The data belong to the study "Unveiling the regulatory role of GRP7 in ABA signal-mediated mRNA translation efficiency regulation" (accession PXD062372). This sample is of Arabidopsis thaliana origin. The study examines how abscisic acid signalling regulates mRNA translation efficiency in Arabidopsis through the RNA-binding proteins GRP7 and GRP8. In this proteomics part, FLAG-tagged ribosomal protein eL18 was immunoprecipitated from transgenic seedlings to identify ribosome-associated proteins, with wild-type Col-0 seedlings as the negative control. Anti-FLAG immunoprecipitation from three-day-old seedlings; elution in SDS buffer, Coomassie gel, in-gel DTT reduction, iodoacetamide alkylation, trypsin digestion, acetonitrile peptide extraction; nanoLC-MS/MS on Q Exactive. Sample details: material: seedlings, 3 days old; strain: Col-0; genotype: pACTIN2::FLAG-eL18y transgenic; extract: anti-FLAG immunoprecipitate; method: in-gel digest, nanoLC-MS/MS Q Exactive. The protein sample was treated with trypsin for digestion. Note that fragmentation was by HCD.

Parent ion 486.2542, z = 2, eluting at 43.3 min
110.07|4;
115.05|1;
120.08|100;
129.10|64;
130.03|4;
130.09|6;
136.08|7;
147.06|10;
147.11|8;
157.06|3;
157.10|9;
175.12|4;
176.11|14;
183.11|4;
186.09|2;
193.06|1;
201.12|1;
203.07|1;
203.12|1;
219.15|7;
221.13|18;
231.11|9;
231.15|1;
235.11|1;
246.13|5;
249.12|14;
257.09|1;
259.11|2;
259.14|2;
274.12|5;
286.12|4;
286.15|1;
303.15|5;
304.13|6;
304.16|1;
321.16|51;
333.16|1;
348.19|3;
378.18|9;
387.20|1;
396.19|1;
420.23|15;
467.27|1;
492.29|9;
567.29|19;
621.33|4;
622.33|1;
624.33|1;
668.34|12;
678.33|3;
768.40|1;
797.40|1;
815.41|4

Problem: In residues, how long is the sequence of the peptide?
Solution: Residues: 8.

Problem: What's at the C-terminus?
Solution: Lysine, K.

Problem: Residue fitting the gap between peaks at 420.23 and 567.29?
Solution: The peaks are 147.06 apart, matching phenylalanine (F) with residue mass 147.07.

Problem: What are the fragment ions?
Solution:
  120.08 immonium F
  129.10 a2
  130.09 y1-NH3
  147.11 y1
  157.10 b2
  221.13 int FT-CO
  231.11 int FT-H2O
  246.13 int VC[Propionamide]-CO
  249.12 int FT
  274.12 int VC[Propionamide]
  286.15 b3-H2O
  303.15 y2-H2O
  304.13 y2-NH3
  304.16 b3
  321.16 y2
  348.19 int VFT
  378.18 int FTF-H2O
  387.20 b4-H2O
  396.19 int FTF
  420.23 y3
  567.29 y4
  668.34 y5
  797.40 y6-H2O
  815.41 y6

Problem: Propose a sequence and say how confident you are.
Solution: GVFTFVC[Propionamide]K, probability 0.90

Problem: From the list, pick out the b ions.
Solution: b2 and b3.